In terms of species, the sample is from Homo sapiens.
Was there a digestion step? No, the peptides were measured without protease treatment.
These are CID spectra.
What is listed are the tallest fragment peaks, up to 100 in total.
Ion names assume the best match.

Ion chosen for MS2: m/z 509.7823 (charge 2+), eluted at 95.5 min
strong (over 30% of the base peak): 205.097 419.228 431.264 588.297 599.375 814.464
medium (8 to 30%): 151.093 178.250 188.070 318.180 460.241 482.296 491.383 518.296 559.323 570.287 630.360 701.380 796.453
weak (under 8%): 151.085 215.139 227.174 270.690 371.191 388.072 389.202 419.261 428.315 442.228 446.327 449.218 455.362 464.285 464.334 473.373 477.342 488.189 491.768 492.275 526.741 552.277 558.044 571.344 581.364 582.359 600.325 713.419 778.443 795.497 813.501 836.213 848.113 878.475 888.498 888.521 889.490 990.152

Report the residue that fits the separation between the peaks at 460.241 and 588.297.
The peaks are 128.056 apart, matching glutamine (Q) with residue mass 128.059.

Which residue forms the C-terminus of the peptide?
Tryptophan, symbol W.

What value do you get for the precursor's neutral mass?
Computed: 1017.550 Da. Method: (m/z − 1.00728) × 2.

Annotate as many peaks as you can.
{"205.10": "y1", "318.18": "y2", "431.26": "y3", "559.32": "y4", "630.36": "y5", "389.20": "b4", "460.24": "b5", "588.30": "b6", "701.38": "b7", "814.46": "b8", "371.19": "b4-H2O", "442.23": "b5-H2O", "570.29": "b6-H2O", "796.45": "b8-H2O", "227.17": "internal-LL"}

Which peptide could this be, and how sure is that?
{"TSSIAQLLW": "99%"}
Likely interfering peptide: LTSVVVTLW [z=2] - b2 215.14, y3 419.23, y4 518.30, b6 599.38, b8 813.50